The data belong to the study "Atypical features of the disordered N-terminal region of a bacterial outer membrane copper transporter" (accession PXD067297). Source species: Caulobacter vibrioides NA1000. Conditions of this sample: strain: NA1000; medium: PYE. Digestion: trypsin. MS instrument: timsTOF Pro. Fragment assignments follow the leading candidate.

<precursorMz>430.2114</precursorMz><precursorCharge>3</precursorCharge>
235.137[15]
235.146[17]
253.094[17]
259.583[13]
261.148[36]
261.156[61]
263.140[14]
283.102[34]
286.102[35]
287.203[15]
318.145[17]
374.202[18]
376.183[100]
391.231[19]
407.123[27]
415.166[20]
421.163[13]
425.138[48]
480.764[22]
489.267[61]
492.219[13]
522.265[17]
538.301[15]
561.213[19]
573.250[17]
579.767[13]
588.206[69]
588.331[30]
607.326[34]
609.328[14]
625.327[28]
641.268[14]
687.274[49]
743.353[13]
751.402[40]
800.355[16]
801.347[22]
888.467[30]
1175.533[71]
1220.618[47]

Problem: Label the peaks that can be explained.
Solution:
261.156 → y3
376.183 → y4
489.267 → y5
588.331 → y6
751.402 → y7
888.467 → y8
1175.533 → y11
800.355 → b7
579.767 → y11-NH3++

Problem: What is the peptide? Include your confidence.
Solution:
* LDGDHYVLN(deam)GGK (confidence 0.99)

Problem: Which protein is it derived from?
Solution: Acyl-CoA dehydrogenase, short-chain specific (CCNA_01412, A0A0H3C6G8), residues 144 to 155.

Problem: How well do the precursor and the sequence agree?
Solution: Against the calculated m/z of 430.2105, the error is +2.2 ppm.